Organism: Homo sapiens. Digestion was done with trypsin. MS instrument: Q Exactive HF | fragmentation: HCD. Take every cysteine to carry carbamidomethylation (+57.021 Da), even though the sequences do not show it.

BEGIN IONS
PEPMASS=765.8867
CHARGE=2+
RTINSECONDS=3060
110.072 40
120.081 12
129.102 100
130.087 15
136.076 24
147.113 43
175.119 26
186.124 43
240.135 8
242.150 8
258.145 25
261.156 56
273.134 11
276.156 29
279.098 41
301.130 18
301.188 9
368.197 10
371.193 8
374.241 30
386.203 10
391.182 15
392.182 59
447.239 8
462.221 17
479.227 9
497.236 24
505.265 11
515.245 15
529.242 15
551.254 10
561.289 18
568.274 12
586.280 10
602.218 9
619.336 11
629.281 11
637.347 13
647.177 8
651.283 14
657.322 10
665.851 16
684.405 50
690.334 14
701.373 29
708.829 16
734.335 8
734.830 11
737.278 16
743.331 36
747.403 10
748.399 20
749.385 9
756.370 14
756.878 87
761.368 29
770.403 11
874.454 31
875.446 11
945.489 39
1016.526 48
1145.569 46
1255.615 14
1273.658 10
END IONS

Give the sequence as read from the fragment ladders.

Charge 2+ and m/z 765.8867 put the neutral mass of the precursor at 1529.759 Da.

Beginning at water plus a proton (19.018), read the y ions from the C-terminus:
y1 147.113: +128.095 = K
y2 276.156: +129.043 = E
y3 391.182: +115.026 = D
y4 462.221: +71.039 = A
y5 561.289: +99.068 = V
y6 690.334: +129.045 = E
y7 761.368: +71.034 = A
y8 874.454: +113.086 = L/I
y9 945.489: +71.035 = A
y10 1016.526: +71.037 = A
y11 1145.569: +129.043 = E
y12 1273.658: +128.089 = K
MH+ minus the last y ion: 257.11 = a gap (could be A + W, or E + Q, in either order)

b series read N-terminus first; origin at a proton (1.007):
b? 386.203: +385.196 = a stretch of undetermined residues
b? 515.245: +129.042 = E
b? 586.280: +71.035 = A
b? 657.322: +71.042 = A
b? 770.403: +113.081 = L/I
b? 1255.615: +485.212 = a stretch of undetermined residues
MH+ - H2O - last b ion: 257.14 = a gap (could be E + K, or R + T, in either order)

Sequence with mass gaps: [257.11 Da]KEAALAEVADEK. Leu and Ile weigh the same, so both are written L.

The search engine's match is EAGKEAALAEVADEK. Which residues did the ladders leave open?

257.11: EAG, 257.101 by calculation
Total: 1529.757 Da calculated, 1529.759 Da from the precursor.

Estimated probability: 99%
Assigned peaks: 129.102 [y1-H2O]; 130.087 [y1-NH3]; 147.113 [y1]; 186.124 [internal GK]; 258.145 [y2-H2O]; 276.156 [y2]; 368.197 [b4-H2O]; 371.193 [internal AEVA]; 386.203 [b4]; 391.182 [y3]; 462.221 [y4]; 497.236 [b5-H2O]; 515.245 [b5]; 561.289 [y5]; 568.274 [b6-H2O]; 586.280 [b6]; 657.322 [b7]; 665.851 [y13++]; 690.334 [y6]; 701.373 [y14++]; 756.878 [precursor-H2O++]; 761.368 [y7]; 770.403 [b8]; 874.454 [y8]; 945.489 [y9]; 1016.526 [y10]; 1145.569 [y11]; 1255.615 [b13]; 1273.658 [y12]